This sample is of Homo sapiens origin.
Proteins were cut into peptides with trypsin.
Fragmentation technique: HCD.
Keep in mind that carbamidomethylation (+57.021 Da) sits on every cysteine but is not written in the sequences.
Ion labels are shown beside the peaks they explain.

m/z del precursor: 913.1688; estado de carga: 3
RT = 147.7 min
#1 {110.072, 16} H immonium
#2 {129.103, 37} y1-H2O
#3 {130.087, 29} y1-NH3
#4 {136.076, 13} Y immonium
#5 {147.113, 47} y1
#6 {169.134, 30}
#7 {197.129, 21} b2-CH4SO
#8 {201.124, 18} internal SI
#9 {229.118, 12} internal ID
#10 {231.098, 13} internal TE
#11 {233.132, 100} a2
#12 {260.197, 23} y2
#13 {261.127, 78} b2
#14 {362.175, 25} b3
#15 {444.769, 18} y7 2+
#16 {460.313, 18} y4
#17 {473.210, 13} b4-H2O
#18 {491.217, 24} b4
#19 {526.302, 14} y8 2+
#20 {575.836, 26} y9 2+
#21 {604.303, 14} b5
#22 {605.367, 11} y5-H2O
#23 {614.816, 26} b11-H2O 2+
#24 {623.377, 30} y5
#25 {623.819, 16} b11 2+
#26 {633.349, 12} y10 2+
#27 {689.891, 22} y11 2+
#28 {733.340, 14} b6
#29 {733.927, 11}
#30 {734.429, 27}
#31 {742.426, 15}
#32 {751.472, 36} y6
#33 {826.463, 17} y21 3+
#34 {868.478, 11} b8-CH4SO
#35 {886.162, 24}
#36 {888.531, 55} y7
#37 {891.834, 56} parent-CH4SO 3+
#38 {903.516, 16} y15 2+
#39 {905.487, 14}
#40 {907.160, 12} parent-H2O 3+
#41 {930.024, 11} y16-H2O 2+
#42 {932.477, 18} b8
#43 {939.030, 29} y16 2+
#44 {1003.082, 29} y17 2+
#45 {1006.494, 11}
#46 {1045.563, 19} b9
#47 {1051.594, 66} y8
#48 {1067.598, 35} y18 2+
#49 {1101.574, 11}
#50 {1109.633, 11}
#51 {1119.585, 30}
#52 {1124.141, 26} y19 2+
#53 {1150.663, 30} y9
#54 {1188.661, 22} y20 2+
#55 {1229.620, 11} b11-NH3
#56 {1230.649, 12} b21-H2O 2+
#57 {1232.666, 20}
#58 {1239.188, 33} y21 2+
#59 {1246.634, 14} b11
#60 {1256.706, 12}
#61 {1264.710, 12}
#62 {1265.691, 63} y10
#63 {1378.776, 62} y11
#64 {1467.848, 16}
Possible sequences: {"M[Oxidation]LTELEKALNSIIDVYHKYSLIK": "99%"}
Mods: oxidation on M1
Chemical formula: C125H205N29O37S
Mass error: +2.7 ppm
Source protein: Protein S100-A8 (S100A8, P05109)
Taxon: Homo sapiens